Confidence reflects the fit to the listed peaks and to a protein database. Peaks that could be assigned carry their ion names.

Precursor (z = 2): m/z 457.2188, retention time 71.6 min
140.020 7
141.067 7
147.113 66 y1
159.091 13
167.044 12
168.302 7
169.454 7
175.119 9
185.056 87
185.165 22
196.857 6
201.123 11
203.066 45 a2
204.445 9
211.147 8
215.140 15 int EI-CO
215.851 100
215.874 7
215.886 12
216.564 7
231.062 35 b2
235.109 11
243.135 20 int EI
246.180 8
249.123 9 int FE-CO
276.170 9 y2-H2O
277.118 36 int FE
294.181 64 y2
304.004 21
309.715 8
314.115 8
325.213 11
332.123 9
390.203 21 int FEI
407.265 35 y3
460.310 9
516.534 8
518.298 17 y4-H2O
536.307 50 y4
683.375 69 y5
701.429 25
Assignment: DDFEIFK
Estimated probability: 99%
Modifications: none | Calculated mass: 912.4229 Da | Cleavages seen: 5 of 6 | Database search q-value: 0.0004 | Protein: Complement C2 (C2, Q3SYW2) | Taxon: Bos taurus

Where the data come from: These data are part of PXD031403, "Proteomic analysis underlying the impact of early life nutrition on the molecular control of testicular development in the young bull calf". The sample was sourced from Bos taurus. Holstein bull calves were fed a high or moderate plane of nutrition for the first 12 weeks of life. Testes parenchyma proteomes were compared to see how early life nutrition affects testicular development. The sample: material: testes parenchyma. Proteins were cut into peptides with trypsin. The fragmentation method was HCD, and the measurements were made on Q Exactive.